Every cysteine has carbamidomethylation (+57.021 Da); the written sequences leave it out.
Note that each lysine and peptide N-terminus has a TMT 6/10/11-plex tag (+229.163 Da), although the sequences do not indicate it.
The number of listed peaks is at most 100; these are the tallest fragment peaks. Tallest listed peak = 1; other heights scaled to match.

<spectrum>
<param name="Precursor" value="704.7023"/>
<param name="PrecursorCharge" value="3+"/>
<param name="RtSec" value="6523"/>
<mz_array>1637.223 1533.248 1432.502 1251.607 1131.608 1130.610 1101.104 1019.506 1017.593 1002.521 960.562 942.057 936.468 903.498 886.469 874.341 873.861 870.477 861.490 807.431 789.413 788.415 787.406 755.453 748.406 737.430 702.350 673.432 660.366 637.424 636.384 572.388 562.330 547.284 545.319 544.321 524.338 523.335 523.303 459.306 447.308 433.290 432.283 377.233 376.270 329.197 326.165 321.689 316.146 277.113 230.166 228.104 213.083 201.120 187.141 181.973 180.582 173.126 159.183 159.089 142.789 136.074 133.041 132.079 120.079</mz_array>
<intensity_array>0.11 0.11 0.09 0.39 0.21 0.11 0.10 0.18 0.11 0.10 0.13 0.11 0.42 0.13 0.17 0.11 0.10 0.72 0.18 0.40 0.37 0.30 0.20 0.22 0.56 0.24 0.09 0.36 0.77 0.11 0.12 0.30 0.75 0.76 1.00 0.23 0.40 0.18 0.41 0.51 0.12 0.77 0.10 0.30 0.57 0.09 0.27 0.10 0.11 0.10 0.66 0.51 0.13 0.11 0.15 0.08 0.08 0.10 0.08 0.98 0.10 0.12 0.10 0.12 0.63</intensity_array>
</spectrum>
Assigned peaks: 376.27 -> y1, 523.30 -> y2, 636.38 -> y3, 737.43 -> y4, 377.23 -> b1, 545.32 -> b3, 755.45 -> b5, 870.48 -> b6, 459.31 -> y2-CH4SO, 572.39 -> y3-CH4SO, 673.43 -> y4-CH4SO, 326.17 -> internal-PLD, 120.08 -> immonium F, 159.09 -> immonium W, 230.17 -> intact tag
Suggested sequence: FPAPLDMSTWTIM(ox)K 0.99
PTMs: oxidation on M13 | Mass error: -16.6 ppm | Intensity explained: 40% | Organism: Mus musculus | Residues whose order the peaks leave open: P2-A3, P4-L5, M7-W10

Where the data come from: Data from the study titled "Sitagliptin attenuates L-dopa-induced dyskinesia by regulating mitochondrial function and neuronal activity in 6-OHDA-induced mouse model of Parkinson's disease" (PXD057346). This one is from Mus musculus. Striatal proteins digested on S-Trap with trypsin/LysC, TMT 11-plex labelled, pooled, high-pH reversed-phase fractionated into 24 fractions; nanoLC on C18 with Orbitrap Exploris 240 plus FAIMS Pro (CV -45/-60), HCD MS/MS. The sample: run type: fraction series; material: striatum; mixed conditions: vehicle + L-dopa and sitagliptin + L-dopa; fraction: fraction 05. Enzyme used for proteolysis: trypsin. Measured on Orbitrap Exploris 240 (HCD).